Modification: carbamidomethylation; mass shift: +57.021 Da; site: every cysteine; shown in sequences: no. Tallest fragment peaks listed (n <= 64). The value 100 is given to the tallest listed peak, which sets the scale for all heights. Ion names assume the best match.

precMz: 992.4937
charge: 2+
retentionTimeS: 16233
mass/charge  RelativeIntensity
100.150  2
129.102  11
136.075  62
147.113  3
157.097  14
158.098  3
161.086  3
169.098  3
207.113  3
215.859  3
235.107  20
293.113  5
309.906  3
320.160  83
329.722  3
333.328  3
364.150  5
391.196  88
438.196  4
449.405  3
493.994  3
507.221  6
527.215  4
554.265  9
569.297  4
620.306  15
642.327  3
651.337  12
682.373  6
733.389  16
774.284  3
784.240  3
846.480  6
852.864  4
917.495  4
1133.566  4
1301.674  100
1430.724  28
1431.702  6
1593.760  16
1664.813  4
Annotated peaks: 129.102 a1, 136.075 imm. Y, 147.113 y1, 157.097 b1, 158.098 b1 13C, 169.098 int PA, 207.113 int YA-CO, 235.107 int YA, 293.113 int YE, 320.160 b2, 364.150 int AYE, 391.196 b3, 507.221 y4, 527.215 int YAYE, 554.265 b4, 620.306 y5, 642.327 y12-H2O(2+), 651.337 y12(2+), 733.389 y6, 846.480 y7, 1301.674 y12, 1430.724 y13, 1593.760 y14, 1664.813 y15
Plausible peptides:
#1 [+43.0058]-LYAYEPADTALLLDNMK, 99%
Modifications: carbamylation on the N-terminus; Formula: C89H138N20O29S; Error: +3.5 ppm; Backbone bonds with an ion: 10 of 16; Organism: Homo sapiens; Neutral mass: 1982.973 Da

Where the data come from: The specimen is from Homo sapiens. Sample details: fraction: 08. Digestion enzyme: trypsin. Fragmented by HCD.